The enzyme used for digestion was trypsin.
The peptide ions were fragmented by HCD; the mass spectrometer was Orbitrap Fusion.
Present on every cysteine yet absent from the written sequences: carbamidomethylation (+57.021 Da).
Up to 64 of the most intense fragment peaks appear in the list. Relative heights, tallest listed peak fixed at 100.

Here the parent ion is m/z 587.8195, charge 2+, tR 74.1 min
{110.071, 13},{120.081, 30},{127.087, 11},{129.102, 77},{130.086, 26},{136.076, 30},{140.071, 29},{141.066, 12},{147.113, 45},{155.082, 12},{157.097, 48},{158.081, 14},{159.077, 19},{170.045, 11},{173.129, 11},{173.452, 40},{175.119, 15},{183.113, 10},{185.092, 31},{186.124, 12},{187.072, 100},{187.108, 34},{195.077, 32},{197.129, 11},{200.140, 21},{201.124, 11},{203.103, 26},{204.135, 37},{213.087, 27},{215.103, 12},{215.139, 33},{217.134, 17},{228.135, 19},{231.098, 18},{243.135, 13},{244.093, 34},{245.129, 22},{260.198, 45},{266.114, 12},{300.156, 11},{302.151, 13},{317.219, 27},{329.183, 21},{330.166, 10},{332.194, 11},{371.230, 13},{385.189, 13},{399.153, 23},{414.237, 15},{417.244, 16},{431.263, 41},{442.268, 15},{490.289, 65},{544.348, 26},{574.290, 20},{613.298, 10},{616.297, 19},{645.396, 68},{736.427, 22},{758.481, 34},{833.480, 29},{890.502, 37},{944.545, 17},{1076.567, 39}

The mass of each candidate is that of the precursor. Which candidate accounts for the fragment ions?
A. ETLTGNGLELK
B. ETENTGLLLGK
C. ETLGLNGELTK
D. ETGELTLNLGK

Selected: D, ETGELTLNLGK.

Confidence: 99%
Peak labels:
ion	m/z
y_1-18	129.102
y_6	645.396
y_1	147.113
y_4	431.263
y_2	204.135
y_7	758.481
y_2-17	187.108
b_2-18	213.087
y_3	317.219
a_2	203.103
y_1-17	130.086
y_5	544.348
b_4-18	399.153
internal TLN	329.183
b_2	231.098
y_9	944.545
internal LTLN	442.268
y_4-17	414.237
y_7-17^2+	371.230
y_2-18	186.124
internal GEL	300.156
Another precursor seems to contribute: VGEGPFVTEIK, 2+, precursor 588.32. Ions: b_2 157.097, y_2 260.198, y_4 490.289, y_6 736.427, y_7 833.480, y_8 890.502, y_10 1076.567